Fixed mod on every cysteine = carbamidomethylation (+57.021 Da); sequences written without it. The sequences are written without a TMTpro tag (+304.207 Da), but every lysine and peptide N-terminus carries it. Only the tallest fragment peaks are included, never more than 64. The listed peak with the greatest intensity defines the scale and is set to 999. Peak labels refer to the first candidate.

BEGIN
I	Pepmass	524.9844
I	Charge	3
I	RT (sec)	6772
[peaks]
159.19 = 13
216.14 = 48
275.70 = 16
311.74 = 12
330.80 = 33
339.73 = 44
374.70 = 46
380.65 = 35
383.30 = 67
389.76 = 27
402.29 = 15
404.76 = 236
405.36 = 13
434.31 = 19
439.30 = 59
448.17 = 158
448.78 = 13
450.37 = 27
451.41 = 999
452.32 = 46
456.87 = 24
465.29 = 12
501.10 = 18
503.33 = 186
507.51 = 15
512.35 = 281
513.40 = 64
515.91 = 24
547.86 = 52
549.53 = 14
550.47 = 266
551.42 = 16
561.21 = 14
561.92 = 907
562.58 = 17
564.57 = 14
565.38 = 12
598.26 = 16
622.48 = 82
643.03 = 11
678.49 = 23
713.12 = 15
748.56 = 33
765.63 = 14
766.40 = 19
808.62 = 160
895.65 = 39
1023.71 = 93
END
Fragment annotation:
- 451.41: y1
- 550.47: y2
- 678.49: y3
- 383.30: y4(2+)
- 622.48: b3
- 808.62: b4
- 404.76: b4(2+)
- 895.65: b5
- 448.17: b5(2+)
- 1023.71: b6
- 512.35: b6(2+)
- 561.92: b7(2+)
- 748.56: y4-NH3
- 439.30: b5-H2O(2+)
- 503.33: b6-H2O(2+)
- 452.32: y1 isotope
- 551.42: y2 isotope
Top hit: LGFWSQVK, 99%
Modifications: only the fixed ones | Chemical formula: C63[13C]14H119N13[15N]4O17 | Theoretical neutral mass: 1571.9321 Da | Mass error: -0.5 ppm | Matched intensity: 84% | Bonds covered: 5 of 7 | Protein: Protein arginine N-methyltransferase 6 (PRMT6, Q96LA8) | Location: 205-212 | Neutral mass: 1571.931 Da | Residues the ladder does not order: L1-F3

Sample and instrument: Source species: Homo sapiens. The sample: strain: HEK293T; material: cell lysate, soluble fraction after heating; treatment: thermal gradient 42-62 °C (PISA). The proteins had been digested by trypsin. Mass spectrometer Orbitrap Eclipse, fragmentation CID. Low-resolution MS/MS; allow 0.5 m/z on fragment masses.